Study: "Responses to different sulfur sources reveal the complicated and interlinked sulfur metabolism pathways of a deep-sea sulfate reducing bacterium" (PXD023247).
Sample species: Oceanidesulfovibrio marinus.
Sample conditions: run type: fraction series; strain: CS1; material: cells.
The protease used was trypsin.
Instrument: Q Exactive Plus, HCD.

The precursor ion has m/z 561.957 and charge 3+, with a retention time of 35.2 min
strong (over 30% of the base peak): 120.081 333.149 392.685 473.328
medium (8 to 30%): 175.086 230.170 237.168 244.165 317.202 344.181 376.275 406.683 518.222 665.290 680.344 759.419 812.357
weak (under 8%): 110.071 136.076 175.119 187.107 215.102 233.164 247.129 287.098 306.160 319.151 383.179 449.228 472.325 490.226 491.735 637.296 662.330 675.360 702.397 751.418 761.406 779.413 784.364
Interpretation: [TMT6plex]-C[Trioxidation]HFFIGGGDPK[TMT6plex]
How sure: 0.90
Could also be: none in contention
Modified residues: a TMT 6/10/11-plex tag on the N-terminus, trioxidation on C1 and a TMT 6/10/11-plex tag on K11 | Chemical formula: C70[13C]8H116N16[15N]2O21S | Cleavages seen: 7 of 10 | Taxon: Oceanidesulfovibrio marinus | Precursor neutral mass: 1682.849 Da
Assigned peaks: 110.071 [Imm-H]; 120.081 [Imm-F]; 230.170 [intact tag]; 237.168 [y2^2]; 287.098 [int. GGGD]; 333.149 [b3^2]; 376.275 [y1]; 406.683 [b4^2]; 473.328 [y2]; 490.226 [a2]; 491.735 [b6^2]; 518.222 [b2]; 637.296 [a3]; 665.290 [b3]; 702.397 [y5]; 759.419 [y6]; 784.364 [a4]; 812.357 [b4]